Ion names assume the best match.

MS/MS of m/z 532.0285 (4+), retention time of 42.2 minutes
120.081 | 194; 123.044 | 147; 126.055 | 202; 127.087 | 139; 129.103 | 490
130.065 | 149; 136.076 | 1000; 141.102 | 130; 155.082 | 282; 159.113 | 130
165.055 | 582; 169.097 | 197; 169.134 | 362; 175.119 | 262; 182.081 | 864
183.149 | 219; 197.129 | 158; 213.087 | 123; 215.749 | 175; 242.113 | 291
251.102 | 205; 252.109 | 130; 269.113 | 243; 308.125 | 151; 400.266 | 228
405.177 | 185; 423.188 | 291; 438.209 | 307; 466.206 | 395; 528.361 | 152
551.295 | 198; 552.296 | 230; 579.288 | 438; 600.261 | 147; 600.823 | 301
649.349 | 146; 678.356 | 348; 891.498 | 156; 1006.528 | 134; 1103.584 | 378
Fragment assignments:
* 175.119 = y1 +R
* 400.266 = y3 +PK
* 528.361 = y4 +K
* 891.498 = y7 +FSE
* 1006.528 = y8 +D
* 1103.584 = y9 +P
* 552.296 = y9^2+
* 600.823 = y10^2+ +P
* 649.349 = y11^2+ +P
* 600.261 = b6-H2O
* 120.081 = immonium F
Suggested sequence: ISNDTSPIPPPDFSEKPKR, probability 90%
Modifications: none | Formula: C94H149N25O31 | Monoisotopic mass: 2124.0851 Da | Error: -0.1 ppm | Matched intensity: 21% | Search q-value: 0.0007

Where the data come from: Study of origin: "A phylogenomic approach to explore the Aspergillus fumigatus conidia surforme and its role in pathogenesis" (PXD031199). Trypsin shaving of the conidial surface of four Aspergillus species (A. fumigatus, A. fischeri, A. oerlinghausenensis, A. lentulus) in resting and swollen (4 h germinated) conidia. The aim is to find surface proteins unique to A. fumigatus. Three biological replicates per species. Trypsin shaving of 1e9 conidia for 5 min at 37 C, filtered, acidified, dried; nanoLC (C18, 90 min gradient) on Q Exactive HF, Top15 DDA, positive mode. Sample conditions: material: conidial surface peptides (trypsin shaving); medium: potato dextrose agar. Enzyme used for proteolysis: trypsin. The mass spectrometer was Q Exactive HF.